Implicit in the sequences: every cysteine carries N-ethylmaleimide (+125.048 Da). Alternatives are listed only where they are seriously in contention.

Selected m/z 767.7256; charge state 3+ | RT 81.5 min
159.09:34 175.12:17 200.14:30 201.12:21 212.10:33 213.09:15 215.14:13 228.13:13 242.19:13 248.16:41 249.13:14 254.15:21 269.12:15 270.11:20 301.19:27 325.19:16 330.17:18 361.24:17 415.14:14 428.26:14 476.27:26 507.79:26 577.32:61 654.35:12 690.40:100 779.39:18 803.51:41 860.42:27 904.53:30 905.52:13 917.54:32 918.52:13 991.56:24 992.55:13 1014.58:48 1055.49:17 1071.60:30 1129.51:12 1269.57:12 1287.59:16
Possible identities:
  KIWCFGPDGTGPNILTDITK | very high, 99%
Error: +1.7 ppm
Explained intensity: 73%
Bond coverage: 12 of 19
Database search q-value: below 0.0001
Peak identities:
159.09 34 imm. W
175.12 17 unknown
200.14 30 NI-CO internal
201.12 21 unknown
212.10 33 PN internal
213.09 15 PD internal
215.14 13 LT internal
228.13 13 NI internal
242.19 13 b2
248.16 41 y2
249.13 14 unknown
254.15 21 unknown
269.12 15 GPN internal
270.11 20 GPD internal
301.19 27 unknown
325.19 16 PNI internal
330.17 18 LTD internal
361.24 17 y3
415.14 14 WC internal
428.26 14 b3
476.27 26 y4
507.79 26 y9++
577.32 61 y5
654.35 12 PNILTD internal
690.40 100 y6
779.39 18 unknown
803.51 41 unknown
860.42 27 b6
904.53 30 unknown
905.52 13 unknown
917.54 32 y8
918.52 13 unknown
991.56 24 unknown
992.55 13 unknown
1014.58 48 y9
1055.49 17 unknown
1071.60 30 y10
1129.51 12 b9
1269.57 12 b11-H2O
1287.59 16 b11

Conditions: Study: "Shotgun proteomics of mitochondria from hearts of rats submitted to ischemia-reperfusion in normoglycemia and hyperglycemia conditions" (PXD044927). This one is from Rattus norvegicus. Sample conditions: material: cardiac mitochondria; treatment: ex vivo ischemia-reperfusion; medium: hyperglycemic Krebs-Henseleit buffer. The digestion used trypsin. Instrument used: Q Exactive HF.